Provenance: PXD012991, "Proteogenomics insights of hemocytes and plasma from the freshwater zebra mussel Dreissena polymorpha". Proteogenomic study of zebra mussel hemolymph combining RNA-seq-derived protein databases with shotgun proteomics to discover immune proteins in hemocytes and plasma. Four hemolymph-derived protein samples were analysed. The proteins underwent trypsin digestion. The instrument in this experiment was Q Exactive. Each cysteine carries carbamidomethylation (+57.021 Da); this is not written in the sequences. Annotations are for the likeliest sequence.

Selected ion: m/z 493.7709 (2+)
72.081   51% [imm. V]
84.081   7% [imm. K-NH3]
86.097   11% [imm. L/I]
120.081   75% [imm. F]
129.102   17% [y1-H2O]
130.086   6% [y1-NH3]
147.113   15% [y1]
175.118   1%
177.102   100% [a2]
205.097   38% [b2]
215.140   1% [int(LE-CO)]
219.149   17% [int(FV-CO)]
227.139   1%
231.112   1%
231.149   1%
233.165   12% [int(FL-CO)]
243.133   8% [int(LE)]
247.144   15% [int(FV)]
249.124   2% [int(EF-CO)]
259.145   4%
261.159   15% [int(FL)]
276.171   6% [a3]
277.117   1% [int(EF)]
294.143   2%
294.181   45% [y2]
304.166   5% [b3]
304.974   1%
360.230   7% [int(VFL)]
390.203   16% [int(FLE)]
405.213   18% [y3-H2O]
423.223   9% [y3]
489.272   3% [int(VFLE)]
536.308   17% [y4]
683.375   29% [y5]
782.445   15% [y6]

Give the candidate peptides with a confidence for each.
GFVFLEFK - 0.99